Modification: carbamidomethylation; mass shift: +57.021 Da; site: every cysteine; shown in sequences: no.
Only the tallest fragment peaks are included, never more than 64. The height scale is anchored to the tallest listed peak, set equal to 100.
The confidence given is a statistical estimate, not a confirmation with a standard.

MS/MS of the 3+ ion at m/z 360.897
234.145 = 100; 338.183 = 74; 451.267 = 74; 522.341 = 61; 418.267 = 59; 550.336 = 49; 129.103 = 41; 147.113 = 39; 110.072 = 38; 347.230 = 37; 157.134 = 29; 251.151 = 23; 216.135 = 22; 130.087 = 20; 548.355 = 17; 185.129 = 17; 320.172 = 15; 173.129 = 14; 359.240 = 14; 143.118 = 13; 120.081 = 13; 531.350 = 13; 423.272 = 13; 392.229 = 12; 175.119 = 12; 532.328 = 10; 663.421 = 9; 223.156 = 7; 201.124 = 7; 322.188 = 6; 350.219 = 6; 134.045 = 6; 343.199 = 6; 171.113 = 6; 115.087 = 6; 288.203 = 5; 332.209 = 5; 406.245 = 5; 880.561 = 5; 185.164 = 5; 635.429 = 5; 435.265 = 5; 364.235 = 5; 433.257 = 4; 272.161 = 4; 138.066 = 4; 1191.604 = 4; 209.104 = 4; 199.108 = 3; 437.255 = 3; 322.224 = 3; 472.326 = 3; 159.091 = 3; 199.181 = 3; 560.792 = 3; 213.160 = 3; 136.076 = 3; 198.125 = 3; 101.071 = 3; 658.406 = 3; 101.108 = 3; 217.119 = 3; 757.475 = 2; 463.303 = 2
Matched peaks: 147.11 -> y1 +K, 234.15 -> y2 +S, 347.23 -> y3 +I, 418.27 -> y4 +A, 531.35 -> y5 +L, 880.56 -> y8 +HLV, 201.12 -> b2 +SL, 338.18 -> b3 +H, 451.27 -> b4 +L, 550.34 -> b5 +V, 663.42 -> b6 +L, 332.21 -> b6++, 129.10 -> y1-H2O, 130.09 -> y1-NH3, 216.14 -> y2-H2O, 217.12 -> y2-NH3, 320.17 -> b3-H2O, 433.26 -> b4-H2O, 532.33 -> b5-H2O, 173.13 -> a2, 423.27 -> a4, 522.34 -> a5, 635.43 -> a6, 157.13 -> int. LA-CO, 185.13 -> int. LA, 185.16 -> int. LV-CO, 213.16 -> int. LV, 223.16 -> int. LH-CO, 251.15 -> int. LH, 272.16 -> int. AIS, 350.22 -> int. HLV, 364.24 -> int. LHL, 463.30 -> int. LHLV, 101.11 -> K immonium, 110.07 -> H immonium
Proposed peptide: SLHLVLAISK
Match probability: 99%
Molecular formula: C50H89N13O13
Explained intensity: 83%
Bond coverage: 8 of 9
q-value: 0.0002

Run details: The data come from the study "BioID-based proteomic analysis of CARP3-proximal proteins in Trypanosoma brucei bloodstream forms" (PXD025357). The sample was obtained from Trypanosoma brucei. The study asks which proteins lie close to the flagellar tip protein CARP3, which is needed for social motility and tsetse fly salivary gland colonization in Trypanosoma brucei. Recorded for this sample: material: cells; time: bloodstream form. The digest was prepared with trypsin. Instrument | Q Exactive. The software merged each recognised isotope cluster into one peak at charge 1.